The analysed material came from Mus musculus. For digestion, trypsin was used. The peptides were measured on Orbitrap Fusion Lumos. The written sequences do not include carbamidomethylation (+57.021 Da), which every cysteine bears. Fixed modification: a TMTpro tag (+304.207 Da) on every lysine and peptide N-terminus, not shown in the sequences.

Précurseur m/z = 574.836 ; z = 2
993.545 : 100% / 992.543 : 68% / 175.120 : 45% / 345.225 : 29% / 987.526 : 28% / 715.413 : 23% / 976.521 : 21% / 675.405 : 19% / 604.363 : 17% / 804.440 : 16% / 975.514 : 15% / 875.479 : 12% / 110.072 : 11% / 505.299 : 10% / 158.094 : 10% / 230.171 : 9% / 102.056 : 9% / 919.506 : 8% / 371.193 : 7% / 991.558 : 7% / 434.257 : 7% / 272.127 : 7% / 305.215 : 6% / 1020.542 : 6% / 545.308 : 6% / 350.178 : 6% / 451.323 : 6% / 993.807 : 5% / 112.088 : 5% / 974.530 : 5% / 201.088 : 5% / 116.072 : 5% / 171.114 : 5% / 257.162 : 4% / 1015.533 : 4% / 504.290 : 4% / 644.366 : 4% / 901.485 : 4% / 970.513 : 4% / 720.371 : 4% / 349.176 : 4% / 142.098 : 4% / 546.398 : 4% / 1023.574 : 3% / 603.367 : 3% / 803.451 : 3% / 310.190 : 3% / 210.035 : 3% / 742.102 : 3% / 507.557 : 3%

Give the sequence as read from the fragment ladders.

The precursor is at m/z 574.836, its charge is 2+, and its neutral mass is 1147.657 Da.

y ions read from the C-terminal end; the starting point is water plus a proton (19.018):
y1 175.120: +156.102 = R
y3 345.225: +170.105 = maybe A + V, or G + L/I; order not shown
y5 545.308: +200.083 = maybe A + E; order not shown
y6 644.366: +99.058 = V
y7 715.413: +71.047 = A
Delta mass, final y ion to intact peptide (MH+): 433.25 = E with the terminal +304.21

Reading from the N-terminal end, the b series starts at a proton (1.007):
b1 434.257: +433.250 = E with the terminal +304.21
b2 505.299: +71.042 = A
b3 604.363: +99.064 = V
b4 675.405: +71.042 = A
b5 804.440: +129.035 = E
b6 875.479: +71.039 = A
b7 974.530: +99.051 = V
End of the b ladder to MH+ - H2O: 156.12 = R

EAVAEAVR is the matched peptide, and its calculated mass is 1147.652 Da.

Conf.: very strong, 99%
Fragment ions:
y1 +R 175.120
y3 +AV 345.225
y5 +AE 545.308
y6 +V 644.366
y7 +A 715.413
b1 +E 434.257
b2 +A 505.299
b3 +V 604.363
b4 +A 675.405
b5 +E 804.440
b6 +A 875.479
b7 +V 974.530
y1-NH3 158.094
y2-NH3 257.162
internal AEA 272.127
internal AVAE 371.193
imm E 102.056
imm R-NH3 112.088
cleaved tag 305.215